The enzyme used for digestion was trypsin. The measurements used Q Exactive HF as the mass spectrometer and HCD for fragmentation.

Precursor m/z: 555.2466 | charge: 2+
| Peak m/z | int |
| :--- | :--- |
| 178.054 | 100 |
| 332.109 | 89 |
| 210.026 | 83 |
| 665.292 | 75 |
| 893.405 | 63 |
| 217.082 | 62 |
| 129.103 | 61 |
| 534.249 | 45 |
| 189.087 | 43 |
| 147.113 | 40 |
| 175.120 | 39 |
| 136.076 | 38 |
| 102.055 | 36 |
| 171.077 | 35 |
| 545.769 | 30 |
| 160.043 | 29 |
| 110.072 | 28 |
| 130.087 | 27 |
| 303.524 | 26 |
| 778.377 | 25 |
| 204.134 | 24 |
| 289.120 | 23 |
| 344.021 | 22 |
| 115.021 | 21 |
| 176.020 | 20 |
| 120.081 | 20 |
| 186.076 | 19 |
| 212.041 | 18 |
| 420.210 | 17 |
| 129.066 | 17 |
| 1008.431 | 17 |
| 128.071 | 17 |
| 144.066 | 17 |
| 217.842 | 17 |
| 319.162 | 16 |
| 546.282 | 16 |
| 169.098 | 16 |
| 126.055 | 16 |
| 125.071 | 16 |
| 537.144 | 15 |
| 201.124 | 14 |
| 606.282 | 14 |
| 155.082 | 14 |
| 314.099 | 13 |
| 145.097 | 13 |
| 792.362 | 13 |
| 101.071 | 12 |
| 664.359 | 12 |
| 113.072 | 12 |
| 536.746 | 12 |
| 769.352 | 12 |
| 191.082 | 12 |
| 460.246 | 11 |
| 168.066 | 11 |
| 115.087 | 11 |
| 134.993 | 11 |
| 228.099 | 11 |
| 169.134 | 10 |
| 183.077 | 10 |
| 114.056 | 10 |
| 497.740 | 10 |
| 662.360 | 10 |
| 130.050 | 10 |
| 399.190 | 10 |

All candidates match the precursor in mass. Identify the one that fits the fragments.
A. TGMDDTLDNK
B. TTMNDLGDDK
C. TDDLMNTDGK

Candidate C: TDDLMNTDGK.

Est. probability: 99%
Ions assigned:
147.113: y1+
204.134: y2+
319.162: y3+
420.210: y4+
534.249: y5+
665.292: y6+
778.377: y7+
893.405: y8+
1008.431: y9+
217.082: b2+
332.109: b3+
129.103: y1-H2O+
130.087: y1-NH3+
314.099: b3-H2O+
189.087: a2+